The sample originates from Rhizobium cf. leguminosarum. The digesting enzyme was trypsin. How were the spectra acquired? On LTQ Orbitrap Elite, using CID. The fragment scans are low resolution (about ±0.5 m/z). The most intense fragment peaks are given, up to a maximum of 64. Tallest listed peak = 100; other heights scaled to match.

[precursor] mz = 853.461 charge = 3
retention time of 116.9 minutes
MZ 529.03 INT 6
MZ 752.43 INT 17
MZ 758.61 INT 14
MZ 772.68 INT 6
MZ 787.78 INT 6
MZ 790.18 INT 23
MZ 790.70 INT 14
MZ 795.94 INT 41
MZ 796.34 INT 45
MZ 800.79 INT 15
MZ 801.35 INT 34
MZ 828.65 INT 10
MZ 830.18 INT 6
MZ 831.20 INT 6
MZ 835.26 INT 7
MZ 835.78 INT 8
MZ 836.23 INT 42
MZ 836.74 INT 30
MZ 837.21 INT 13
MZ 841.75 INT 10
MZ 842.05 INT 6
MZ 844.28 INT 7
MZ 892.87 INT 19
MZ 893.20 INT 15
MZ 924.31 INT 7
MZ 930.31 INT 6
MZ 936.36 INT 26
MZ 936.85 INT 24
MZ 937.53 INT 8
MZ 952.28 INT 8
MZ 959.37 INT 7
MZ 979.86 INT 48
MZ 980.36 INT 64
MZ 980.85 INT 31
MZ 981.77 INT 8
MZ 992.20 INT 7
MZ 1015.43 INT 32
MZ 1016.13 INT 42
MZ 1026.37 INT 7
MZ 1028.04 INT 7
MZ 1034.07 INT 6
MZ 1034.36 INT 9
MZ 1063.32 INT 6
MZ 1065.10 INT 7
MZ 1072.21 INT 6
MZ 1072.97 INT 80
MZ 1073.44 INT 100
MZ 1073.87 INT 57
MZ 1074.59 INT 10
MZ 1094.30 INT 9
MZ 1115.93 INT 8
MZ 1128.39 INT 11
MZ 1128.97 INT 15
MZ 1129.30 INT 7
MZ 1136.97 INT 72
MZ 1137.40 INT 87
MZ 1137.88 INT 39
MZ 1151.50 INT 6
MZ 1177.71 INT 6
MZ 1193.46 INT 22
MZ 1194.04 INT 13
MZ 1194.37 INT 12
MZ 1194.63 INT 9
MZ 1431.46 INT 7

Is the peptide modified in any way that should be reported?
Nope.

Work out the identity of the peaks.
y14^2+ at 772.68, y15^2+ at 801.35, y17^2+ at 892.87, y18^2+ at 936.36, y19^2+ at 980.36, y21^2+ at 1073.44, y22^2+ at 1137.40, y22^3+ at 758.61, y23^2+ at 1193.46, y23^3+ at 796.34, b5 at 529.03, b22^2+ at 1094.30, y16^2+ or b17^2+ at 836.23, b11 or y20^2+ at 1015.43

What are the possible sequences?
TALQDASSIAGLLVTTEAMIAEKPK
Estimated confidence: 99%

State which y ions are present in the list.
y14, y15, y17, y18, y19, y21, y22 and y23.

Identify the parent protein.
Chaperonin GroEL (groEL, A0A4Q1TIB7, Rhizobium leguminosarum), residues 503 to 527 (other genes whose proteins hold it: 2).

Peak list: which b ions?
b5 and b22.